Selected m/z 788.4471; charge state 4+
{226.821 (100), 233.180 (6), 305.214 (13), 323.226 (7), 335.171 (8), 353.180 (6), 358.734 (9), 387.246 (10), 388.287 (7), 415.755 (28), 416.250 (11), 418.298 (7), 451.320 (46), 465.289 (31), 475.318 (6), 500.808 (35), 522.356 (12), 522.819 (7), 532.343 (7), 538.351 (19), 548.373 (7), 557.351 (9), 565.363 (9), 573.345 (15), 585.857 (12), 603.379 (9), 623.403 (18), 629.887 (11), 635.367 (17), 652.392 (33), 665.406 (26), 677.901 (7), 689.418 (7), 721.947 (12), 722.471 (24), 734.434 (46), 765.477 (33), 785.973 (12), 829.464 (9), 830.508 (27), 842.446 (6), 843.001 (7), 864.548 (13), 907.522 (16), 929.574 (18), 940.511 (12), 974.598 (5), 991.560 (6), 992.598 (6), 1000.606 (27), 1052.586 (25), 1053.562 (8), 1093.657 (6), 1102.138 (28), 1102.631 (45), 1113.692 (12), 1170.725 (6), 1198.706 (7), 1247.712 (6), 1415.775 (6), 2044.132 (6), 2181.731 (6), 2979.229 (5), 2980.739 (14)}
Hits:
- (tmtpro)-RIEEVLTLALQNEPSGM(ox)QVVTAK(tmtpro): confident
Modified residues: a TMTpro tag on the N-terminus, oxidation on M17 and a TMTpro tag on K23; Elemental formula: C125[13C]14H238N32[15N]4O43S; Monoisotopic mass: 3149.7615 Da; Precursor mass error: -0.7 ppm; Cleavages seen: 12 of 22; Precursor neutral mass: 3149.759 Da
Matched peaks:
{226.821 (100) <unassigned>, 233.180 (6) <unassigned>, 305.214 (13) <tag ion>, 323.226 (7) <unassigned>, 335.171 (8) <unassigned>, 353.180 (6) <unassigned>, 358.734 (9) <unassigned>, 387.246 (10) <unassigned>, 388.287 (7) <unassigned>, 415.755 (28) <unassigned>, 416.250 (11) <unassigned>, 418.298 (7) <unassigned>, 451.320 (46) <y1>, 465.289 (31) <unassigned>, 475.318 (6) <unassigned>, 500.808 (35) <unassigned>, 522.356 (12) <y2>, 522.819 (7) <b6(2+)>, 532.343 (7) <unassigned>, 538.351 (19) <unassigned>, 548.373 (7) <unassigned>, 557.351 (9) <unassigned>, 565.363 (9) <unassigned>, 573.345 (15) <b7(2+)>, 585.857 (12) <unassigned>, 603.379 (9) <unassigned>, 623.403 (18) <y3>, 629.887 (11) <b8(2+)>, 635.367 (17) <unassigned>, 652.392 (33) <unassigned>, 665.406 (26) <b9(2+)>, 677.901 (7) <unassigned>, 689.418 (7) <unassigned>, 721.947 (12) <b10(2+)>, 722.471 (24) <y4>, 734.434 (46) <unassigned>, 765.477 (33) <unassigned>, 785.973 (12) <b11(2+)>, 829.464 (9) <unassigned>, 830.508 (27) <unassigned>, 842.446 (6) <unassigned>, 843.001 (7) <b12(2+)>, 864.548 (13) <unassigned>, 907.522 (16) <b13(2+)>, 929.574 (18) <unassigned>, 940.511 (12) <unassigned>, 974.598 (5) <unassigned>, 991.560 (6) <unassigned>, 992.598 (6) <unassigned>, 1000.606 (27) <unassigned>, 1052.586 (25) <unassigned>, 1053.562 (8) <unassigned>, 1093.657 (6) <unassigned>, 1102.138 (28) <unassigned>, 1102.631 (45) <unassigned>, 1113.692 (12) <unassigned>, 1170.725 (6) <unassigned>, 1198.706 (7) <unassigned>, 1247.712 (6) <unassigned>, 1415.775 (6) <unassigned>, 2044.132 (6) <unassigned>, 2181.731 (6) <unassigned>, 2979.229 (5) <unassigned>, 2980.739 (14) <unassigned>}

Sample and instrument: Enzyme used for proteolysis: trypsin. The mass spectrometer used for acquisition was Orbitrap Fusion Lumos.